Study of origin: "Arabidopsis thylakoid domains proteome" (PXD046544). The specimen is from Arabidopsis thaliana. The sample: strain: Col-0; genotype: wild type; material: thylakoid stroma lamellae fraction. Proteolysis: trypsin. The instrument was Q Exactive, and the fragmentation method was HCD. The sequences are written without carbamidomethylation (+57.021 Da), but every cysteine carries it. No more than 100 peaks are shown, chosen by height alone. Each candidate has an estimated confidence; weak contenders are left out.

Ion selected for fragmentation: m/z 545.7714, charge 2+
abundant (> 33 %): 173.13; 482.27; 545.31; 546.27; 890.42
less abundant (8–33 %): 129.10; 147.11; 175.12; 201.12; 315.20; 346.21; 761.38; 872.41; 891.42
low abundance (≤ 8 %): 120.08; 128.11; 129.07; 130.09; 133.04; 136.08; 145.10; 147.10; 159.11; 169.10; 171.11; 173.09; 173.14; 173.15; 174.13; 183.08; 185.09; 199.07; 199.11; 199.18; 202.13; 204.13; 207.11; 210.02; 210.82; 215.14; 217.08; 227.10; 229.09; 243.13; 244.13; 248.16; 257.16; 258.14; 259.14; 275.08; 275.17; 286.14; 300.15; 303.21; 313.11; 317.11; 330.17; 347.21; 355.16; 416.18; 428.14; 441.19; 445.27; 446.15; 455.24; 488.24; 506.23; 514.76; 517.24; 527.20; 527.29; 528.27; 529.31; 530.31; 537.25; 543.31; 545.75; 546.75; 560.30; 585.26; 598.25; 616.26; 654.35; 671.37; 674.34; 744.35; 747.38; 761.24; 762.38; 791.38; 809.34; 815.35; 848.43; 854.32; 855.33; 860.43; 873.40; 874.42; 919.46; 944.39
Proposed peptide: SIESNDVAQK
Certainty: 99%
Competing matches: none close
Mods: none | Molecular formula: C44H75N13O19 | Monoisotopic mass: 1089.5302 Da | Bond coverage: 8 of 9 | Measured neutral mass: 1089.528 Da | Order not shown by the fragments: S1-I2
Explained peaks: {"173.13": "a2", "890.42": "y8", "201.12": "b2", "761.38": "y7", "129.10": "y1-H2O", "346.21": "y3", "147.11": "y1", "891.42": "y8 iso1", "872.41": "y8-H2O", "174.13": "a2 iso1", "130.09": "y1-NH3", "258.14": "y2-NH3", "762.38": "y7 iso1", "873.40": "y8-NH3", "445.27": "y4", "275.17": "y2", "674.34": "y6", "560.30": "y5", "199.07": "int. ES-H2O", "446.15": "int. ESND", "257.16": "y2-H2O", "347.21": "y3 iso1", "317.11": "int. SND", "215.14": "int. IE-CO", "243.13": "int. IE", "330.17": "b3", "217.08": "int. ES", "259.14": "y2-NH3 iso1", "744.35": "y7-NH3", "286.14": "int. DVA", "537.25": "prec-NH3^2", "202.13": "b2 iso1", "416.18": "int. SNDV", "171.11": "int. VA"}